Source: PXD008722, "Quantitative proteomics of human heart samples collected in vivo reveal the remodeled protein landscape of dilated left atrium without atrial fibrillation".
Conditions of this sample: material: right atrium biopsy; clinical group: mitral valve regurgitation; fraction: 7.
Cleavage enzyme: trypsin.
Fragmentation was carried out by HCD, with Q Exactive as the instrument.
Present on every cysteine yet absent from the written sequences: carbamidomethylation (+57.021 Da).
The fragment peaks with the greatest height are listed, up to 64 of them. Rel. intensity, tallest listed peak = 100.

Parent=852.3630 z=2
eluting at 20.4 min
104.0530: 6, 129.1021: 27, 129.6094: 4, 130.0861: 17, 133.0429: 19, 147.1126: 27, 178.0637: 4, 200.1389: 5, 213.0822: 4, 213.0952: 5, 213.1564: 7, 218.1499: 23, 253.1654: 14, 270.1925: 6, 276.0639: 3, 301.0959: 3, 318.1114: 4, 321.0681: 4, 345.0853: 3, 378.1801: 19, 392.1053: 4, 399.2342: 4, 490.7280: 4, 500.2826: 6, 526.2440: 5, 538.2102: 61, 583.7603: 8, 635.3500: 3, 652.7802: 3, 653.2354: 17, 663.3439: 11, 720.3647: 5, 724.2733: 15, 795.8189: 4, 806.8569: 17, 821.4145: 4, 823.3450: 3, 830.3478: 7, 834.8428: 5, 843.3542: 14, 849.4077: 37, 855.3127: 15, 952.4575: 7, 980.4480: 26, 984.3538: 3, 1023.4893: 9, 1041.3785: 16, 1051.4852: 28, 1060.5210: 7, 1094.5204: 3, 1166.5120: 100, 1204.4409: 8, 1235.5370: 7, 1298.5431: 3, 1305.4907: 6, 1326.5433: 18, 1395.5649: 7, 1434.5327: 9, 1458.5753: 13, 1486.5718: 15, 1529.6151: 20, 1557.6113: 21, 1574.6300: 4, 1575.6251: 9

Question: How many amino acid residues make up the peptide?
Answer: 14 residues long.

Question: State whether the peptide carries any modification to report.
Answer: None.

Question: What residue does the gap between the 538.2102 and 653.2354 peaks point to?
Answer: The gap is 115.0252, which matches aspartate (D), residue mass 115.0269.

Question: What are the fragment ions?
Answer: 104.0530: immonium M; 129.1021: y1-H2O; 130.0861: y1-NH3; 133.0429: immonium C(cam); 147.1126: y1; 200.1389: y2-H2O; 218.1499: y2; 253.1654: b2-NH3; 270.1925: b2; 276.0639: int(DC); 318.1114: int(GEM); 321.0681: int(CC); 378.1801: y3; 392.1053: int(CCA); 399.2342: b3; 490.7280: b8^2+; 500.2826: b4; 526.2440: b9^2+; 538.2102: y4; 583.7603: b10^2+; 635.3500: a5; 653.2354: y5; 663.3439: b5; 720.3647: b6; 724.2733: y6; 795.8189: y13^2+; 821.4145: a7; 843.3542: prec-H2O^2+; 849.4077: b7; 855.3127: y7; 952.4575: a8; 980.4480: b8; 984.3538: y8; 1023.4893: a9; 1041.3785: y9; 1051.4852: b9; 1166.5120: b10; 1204.4409: y10; 1298.5431: a11; 1305.4907: y11; 1326.5433: b11; 1434.5327: y12; 1458.5753: a12; 1486.5718: b12; 1529.6151: a13; 1557.6113: b13

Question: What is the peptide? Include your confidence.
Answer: LRETYGEMADCCAK, 0.99

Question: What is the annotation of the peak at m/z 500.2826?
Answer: That peak, m/z 500.2826, is b4: the first 4 residues (LRET), charge 1+.

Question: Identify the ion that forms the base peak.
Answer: It is b10 at m/z 1166.5120: the first 10 residues (LRETYGEMAD), charge 1+.

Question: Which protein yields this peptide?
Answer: Albumin (ALB, P02768), residues 104 to 117.